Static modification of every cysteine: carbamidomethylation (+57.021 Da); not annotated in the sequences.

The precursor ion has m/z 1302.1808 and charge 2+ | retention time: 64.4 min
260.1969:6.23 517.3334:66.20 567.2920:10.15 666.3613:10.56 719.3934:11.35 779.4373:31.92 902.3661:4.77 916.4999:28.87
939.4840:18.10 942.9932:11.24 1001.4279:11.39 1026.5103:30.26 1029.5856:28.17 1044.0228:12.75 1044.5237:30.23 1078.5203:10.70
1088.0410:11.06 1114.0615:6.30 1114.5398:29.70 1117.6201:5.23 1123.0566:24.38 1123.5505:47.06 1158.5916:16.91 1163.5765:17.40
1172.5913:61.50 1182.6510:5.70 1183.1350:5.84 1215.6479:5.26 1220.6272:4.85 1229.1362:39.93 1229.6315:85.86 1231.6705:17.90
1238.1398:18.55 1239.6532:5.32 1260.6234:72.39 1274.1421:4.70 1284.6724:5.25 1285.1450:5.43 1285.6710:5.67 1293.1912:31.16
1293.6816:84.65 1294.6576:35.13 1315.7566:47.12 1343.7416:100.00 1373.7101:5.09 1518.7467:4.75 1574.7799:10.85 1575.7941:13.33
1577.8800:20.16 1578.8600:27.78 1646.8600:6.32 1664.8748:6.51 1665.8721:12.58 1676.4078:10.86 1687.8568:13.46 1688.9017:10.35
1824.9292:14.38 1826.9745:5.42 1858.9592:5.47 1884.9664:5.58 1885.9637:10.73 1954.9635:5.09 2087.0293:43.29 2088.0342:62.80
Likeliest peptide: (pyro)-QELGRVIHLSNLPHSGYSDSAVLK, 0.99
Monoisotopic mass: 2602.3503 Da | Precursor error: -1.3 ppm | Bond coverage: 15 of 23 | Source protein: Matrin-3 (MATR3, P43243) | Location: 492-515 | Taxon: Homo sapiens | Neutral mass: 2602.347 Da
Ion assignments: 260.1969 [y2] | 517.3334 [y5] | 567.2920 [b5] | 666.3613 [b6] | 719.3934 [y7] | 779.4373 [b7] | 916.4999 [b8] | 939.4840 [y9] | 942.9932 [b17^2] | 1026.5103 [y10] | 1029.5856 [b9] | 1044.0228 [b19^2] | 1044.5237 [b19^2 M+1] | 1078.5203 [b20-H2O^2] | 1114.0615 [b21-H2O^2] | 1114.5398 [b21-NH3^2] | 1123.0566 [b21^2] | 1123.5505 [b21^2 M+1] | 1163.5765 [y11] | 1172.5913 [b22^2] | 1220.6272 [b23-NH3^2] | 1229.1362 [b23^2] | 1229.6315 [b23^2 M+1] | 1238.1398 [y23-NH3^2] | 1260.6234 [y12] | 1293.1912 [p-H2O^2] | 1293.6816 [p-NH3^2] | 1315.7566 [a12] | 1343.7416 [b12] | 1373.7101 [y13] | 1574.7799 [y15] | 1575.7941 [y15 M+1] | 1577.8800 [b14] | 1646.8600 [b15-H2O] | 1664.8748 [b15] | 1665.8721 [b15 M+1] | 1687.8568 [y16] | 1824.9292 [y17] | 1884.9664 [b17] | 1885.9637 [b17 M+1] | 1954.9635 [b18-NH3] | 2087.0293 [b19] | 2088.0342 [b19 M+1]

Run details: Taxon: Homo sapiens. The sample: strain: U2OS; treatment: hydroxyurea; time: 24 h; extract: His10-SUMO-2 conjugate purification (denaturing). Proteolysis was carried out with trypsin. Fragmentation type: HCD.